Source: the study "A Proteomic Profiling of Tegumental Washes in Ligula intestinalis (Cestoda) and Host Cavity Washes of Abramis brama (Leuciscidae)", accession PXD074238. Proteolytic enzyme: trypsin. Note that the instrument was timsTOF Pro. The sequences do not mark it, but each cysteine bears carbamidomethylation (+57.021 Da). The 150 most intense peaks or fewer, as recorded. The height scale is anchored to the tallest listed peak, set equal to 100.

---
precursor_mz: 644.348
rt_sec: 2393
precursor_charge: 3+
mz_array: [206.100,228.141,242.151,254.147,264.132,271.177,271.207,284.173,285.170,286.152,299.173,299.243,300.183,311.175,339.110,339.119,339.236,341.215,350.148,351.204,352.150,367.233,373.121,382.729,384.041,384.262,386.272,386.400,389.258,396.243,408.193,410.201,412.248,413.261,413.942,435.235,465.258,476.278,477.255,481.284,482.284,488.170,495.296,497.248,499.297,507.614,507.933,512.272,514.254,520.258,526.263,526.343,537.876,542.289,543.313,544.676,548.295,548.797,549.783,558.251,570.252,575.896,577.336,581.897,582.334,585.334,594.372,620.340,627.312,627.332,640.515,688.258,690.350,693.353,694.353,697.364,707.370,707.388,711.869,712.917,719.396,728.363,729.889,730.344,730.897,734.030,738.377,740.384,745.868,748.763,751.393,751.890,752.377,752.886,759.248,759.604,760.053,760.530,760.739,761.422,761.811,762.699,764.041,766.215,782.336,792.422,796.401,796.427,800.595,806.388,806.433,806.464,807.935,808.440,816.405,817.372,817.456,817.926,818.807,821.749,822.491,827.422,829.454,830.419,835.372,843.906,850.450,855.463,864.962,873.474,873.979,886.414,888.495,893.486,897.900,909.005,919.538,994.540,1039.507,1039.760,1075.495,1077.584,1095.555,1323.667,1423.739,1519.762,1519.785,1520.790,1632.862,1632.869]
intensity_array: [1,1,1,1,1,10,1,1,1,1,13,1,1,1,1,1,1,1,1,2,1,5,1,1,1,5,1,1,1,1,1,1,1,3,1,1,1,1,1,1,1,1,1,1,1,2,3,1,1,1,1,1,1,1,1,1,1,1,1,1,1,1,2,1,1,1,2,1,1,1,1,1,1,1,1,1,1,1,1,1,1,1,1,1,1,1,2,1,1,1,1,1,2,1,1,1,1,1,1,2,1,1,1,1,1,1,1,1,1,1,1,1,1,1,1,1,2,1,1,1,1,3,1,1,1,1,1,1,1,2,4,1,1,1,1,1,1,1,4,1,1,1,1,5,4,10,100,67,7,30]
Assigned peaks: 526.263 is y4 | 627.312 is y5 | 728.363 is y6 | 827.422 is y7 | 1039.507 is y9 | 520.258 is y9 2+ | 1323.667 is y11 | 711.869 is y12 2+ | 1519.785 is y13 | 1632.869 is y14 | 873.474 is y15 2+ | 909.005 is y16 2+ | 299.173 is b4 | 412.248 is b5 | 495.296 is b10 2+ | 408.193 is y3-NH3 | 751.393 is y13-H2O 2+ | 751.890 is y13-NH3 2+ | 807.935 is y14-H2O 2+ | 808.440 is y14-NH3 2+ | 864.962 is y15-NH3 2+ | 719.396 is b8-NH3 | 271.177 is a4 | 384.262 is a5 | 242.151 is int GAI | 285.170 is int QR | 352.150 is int TYS | 497.248 is int QRPD | 514.254 is int PDVTT | 873.979 is y15 2+ M+1 | 1520.790 is y13 M+1
Likeliest peptide: GGAILPVQRPDVTTTYSR
P(correct): 0.90
Other possibilities: -
Share of listed intensity explained: 70%; Cleavages seen: 12 of 17; Observed mass: 1930.022 Da